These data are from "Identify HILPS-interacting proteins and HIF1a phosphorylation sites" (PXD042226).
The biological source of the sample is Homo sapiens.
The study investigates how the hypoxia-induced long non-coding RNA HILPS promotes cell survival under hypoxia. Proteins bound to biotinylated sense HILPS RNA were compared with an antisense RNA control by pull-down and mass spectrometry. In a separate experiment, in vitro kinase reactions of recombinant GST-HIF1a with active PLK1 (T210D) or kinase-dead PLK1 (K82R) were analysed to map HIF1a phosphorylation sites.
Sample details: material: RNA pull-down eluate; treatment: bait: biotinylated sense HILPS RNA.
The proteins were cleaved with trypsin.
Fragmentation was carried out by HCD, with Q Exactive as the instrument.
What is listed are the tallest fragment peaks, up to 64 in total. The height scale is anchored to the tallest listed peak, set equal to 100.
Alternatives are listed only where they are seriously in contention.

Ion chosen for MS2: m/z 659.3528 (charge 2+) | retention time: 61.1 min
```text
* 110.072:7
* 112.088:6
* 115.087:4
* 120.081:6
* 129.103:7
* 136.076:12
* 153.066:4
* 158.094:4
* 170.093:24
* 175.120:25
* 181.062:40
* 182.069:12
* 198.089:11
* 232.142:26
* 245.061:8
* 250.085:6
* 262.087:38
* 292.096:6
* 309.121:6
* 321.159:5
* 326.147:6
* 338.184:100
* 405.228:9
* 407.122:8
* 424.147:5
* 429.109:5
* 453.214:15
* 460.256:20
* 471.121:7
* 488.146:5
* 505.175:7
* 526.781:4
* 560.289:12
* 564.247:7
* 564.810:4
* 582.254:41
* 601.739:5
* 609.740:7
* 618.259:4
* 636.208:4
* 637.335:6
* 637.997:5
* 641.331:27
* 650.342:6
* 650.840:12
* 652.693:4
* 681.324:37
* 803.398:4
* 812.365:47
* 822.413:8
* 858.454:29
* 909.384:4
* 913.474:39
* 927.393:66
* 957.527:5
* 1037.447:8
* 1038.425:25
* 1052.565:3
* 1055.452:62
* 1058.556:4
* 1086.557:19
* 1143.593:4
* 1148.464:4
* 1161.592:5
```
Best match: FTRPLQDVEGR
Probability correct: 0.99
Modifications: none
Matched intensity: 23%
From protein: Obscurin-like protein 1 (OBSL1, O75147)
Protein positions: 343-353
Protein's organism: Homo sapiens
Observed mass: 1316.691 Da
Residues the ladder does not order: F1-R3, P4-D7
Assigned peaks: 913.474 y8+, 858.454 b7+, 232.142 y2+, 175.120 y1+, 460.256 y4+, 1086.557 b9+, 650.840 parent-NH3++, 405.228 b3+, 112.088 imm(R-NH3), 650.342 parent-H2O++, 120.081 imm(F), 957.527 b8+, 526.781 y9-NH3++, 158.094 y1-NH3+, 1143.593 b10+, 1052.565 y9-NH3+
Likely also present: NM[Oxidation]QDMVEDYR [z=2] - 262.087 b2+, 338.184 y2+, 453.214 y3+, 505.175 b4+, 582.254 y4+, 681.324 y5+, 812.365 y6+, 927.393 y7+, 1055.452 y8+